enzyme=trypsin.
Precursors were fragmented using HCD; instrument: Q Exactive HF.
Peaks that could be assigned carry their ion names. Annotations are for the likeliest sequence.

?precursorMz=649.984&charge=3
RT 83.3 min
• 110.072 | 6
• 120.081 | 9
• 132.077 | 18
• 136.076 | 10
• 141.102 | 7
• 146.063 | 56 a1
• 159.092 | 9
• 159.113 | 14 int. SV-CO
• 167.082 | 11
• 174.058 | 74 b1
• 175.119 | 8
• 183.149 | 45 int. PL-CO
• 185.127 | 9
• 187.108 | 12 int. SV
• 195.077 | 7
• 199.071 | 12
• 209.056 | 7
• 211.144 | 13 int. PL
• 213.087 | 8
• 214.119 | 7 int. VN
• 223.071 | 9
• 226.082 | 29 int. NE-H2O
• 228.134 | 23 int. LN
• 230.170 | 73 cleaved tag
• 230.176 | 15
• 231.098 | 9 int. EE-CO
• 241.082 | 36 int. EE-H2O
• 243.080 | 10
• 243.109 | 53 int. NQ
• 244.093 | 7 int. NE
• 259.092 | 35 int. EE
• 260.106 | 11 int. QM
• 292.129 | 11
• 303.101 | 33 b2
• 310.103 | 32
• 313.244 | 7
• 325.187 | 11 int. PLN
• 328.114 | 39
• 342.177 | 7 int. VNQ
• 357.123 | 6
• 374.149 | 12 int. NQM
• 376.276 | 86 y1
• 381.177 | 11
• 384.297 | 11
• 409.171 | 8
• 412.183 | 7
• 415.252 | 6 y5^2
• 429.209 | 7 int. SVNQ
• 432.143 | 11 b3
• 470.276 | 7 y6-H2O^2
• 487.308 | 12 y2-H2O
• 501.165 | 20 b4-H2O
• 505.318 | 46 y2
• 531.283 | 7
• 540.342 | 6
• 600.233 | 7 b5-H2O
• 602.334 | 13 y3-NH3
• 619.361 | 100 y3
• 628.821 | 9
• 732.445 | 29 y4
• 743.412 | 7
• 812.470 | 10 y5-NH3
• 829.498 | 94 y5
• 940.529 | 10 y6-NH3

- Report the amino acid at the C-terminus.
  Lysine, written K.

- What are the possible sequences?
  [Acetyl]-MEESVNQMQPLNEK[TMT6plex] [confident, 99%]

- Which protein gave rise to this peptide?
  RNA-binding protein RO60 (RO60, P10155), residues 1 to 14.